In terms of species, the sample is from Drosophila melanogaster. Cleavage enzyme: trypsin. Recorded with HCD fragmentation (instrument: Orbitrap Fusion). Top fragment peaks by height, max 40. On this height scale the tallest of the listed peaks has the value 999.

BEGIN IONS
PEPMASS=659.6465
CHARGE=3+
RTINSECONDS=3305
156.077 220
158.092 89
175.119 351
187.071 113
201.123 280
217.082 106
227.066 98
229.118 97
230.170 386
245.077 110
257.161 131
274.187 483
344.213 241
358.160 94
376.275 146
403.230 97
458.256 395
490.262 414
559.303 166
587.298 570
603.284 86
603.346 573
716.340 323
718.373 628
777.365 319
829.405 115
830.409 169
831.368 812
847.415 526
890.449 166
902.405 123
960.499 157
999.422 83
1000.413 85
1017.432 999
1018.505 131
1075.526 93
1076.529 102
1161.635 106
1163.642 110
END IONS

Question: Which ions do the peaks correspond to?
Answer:
* 175.119 = y1 +R
* 274.187 = y2 +V
* 403.230 = y3 +E
* 490.262 = y4 +S
* 603.346 = y5 +L
* 718.373 = y6 +D
* 847.415 = y7 +E
* 960.499 = y8 +L
* 1075.526 = y9 +D
* 344.213 = b1 +[+229.1629]-N
* 458.256 = b2 +N
* 587.298 = b3 +E
* 716.340 = b4 +E
* 831.368 = b5 +D
* 902.405 = b6 +A
* 1017.432 = b7 +D
* 158.092 = y1-NH3
* 257.161 = y2-NH3
* 829.405 = y7-H2O
* 999.422 = b7-H2O
* 1000.413 = b7-NH3
* 559.303 = a3
* 187.071 = int DA
* 201.123 = int LS
* 217.082 = int SE
* 227.066 = int ED-H2O
* 229.118 = int DL
* 245.077 = int ED
* 358.160 = int DLE
* 230.170 = cleaved tag
* 1076.529 = y9 iso1

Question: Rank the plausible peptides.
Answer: [+229.1629]-NNEEDADLEDLSEVR, probability 99%

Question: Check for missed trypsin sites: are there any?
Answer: There are none.

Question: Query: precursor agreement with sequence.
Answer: Using the theoretical m/z of 659.6464, one obtains an error of +0.2 ppm.

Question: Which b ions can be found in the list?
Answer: b1, b2, b3, b4, b5, b6 and b7.